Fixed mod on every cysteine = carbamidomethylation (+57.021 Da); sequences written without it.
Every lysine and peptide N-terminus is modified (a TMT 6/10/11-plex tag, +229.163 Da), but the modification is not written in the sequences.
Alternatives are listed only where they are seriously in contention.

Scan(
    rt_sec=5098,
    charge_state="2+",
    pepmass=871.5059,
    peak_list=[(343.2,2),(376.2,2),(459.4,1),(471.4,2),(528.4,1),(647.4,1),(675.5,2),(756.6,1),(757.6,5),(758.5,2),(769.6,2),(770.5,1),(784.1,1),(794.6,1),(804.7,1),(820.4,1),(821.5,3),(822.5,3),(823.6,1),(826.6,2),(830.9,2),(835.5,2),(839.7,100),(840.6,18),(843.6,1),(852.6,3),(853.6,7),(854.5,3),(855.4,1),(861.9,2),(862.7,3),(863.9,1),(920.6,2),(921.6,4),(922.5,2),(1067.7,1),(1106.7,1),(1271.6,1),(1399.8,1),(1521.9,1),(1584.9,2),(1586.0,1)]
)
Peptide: LQGFFVGQLM[Oxidation]K
Probability: 0.90
Calculated mass: 1741.0002 Da
Mass error: -1.7 ppm
Share of listed intensity explained: 9%
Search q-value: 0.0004
Precursor neutral mass: 1740.997 Da
Annotated peaks:
  821.5 y(5)+
  822.5 b(5)+
  823.6 b(5)+ iso1
  862.7 precursor-H2O++
  921.6 b(6)+
  922.5 b(6)+ iso1
  1106.7 b(8)+

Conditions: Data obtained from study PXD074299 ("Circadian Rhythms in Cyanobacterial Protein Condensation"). The sample under study is from Synechococcus elongatus PCC 7942 = FACHB-805. Sample details: strain: PCC 7942; time: dusk; extract: soluble supernatant fraction. The protease used was trypsin. Instrument and fragmentation method: Orbitrap Fusion Lumos, CID. Fragment masses are of low resolution, good to about 0.5 m/z.